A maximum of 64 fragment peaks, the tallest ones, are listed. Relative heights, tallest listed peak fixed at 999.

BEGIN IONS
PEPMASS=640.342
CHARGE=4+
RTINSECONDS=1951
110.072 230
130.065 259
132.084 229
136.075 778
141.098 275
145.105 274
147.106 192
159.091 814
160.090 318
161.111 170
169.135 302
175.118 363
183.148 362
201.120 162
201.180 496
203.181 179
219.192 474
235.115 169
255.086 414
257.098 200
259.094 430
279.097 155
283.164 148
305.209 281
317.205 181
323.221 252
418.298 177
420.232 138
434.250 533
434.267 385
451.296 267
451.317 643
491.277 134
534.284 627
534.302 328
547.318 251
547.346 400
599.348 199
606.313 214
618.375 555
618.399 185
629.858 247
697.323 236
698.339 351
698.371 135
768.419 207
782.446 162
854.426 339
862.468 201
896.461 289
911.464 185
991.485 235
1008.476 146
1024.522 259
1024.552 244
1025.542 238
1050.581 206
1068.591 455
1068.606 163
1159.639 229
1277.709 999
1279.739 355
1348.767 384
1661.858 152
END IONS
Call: (itraq8)-ELAYDQWAPIPVSGMRPPAR (0.90)
PTMs: an iTRAQ 8-plex tag on the N-terminus
Molecular formula: C109[13C]7H180N31[15N]O31S
Calculated mass: 2557.3418 Da
Matched intensity: 30%
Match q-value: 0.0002
Protein match: Acyl-CoA-binding domain-containing protein (Ahy_A09g042736, A0A445BGM0)
Location: 9-28
Protein's organism: Arachis hypogaea
Annotated peaks: Imm-Y 136.075 | Imm-W 159.091 | y1 175.118 | whole tag 305.209 | b1 434.250 | y10²⁺ 534.284 | b3 618.375 | y8-NH3 854.426 | b5 896.461 | b6 1024.522 | y12 1277.709

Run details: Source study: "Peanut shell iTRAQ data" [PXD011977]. The sample is from Arachis hypogaea. The sample: run type: fraction series; material: shell; extract: high-pH reversed-phase peptide fraction; itraq channels: mixed treatment conditions. Digestion: trypsin. Measurements were performed with TripleTOF 5600 as the instrument.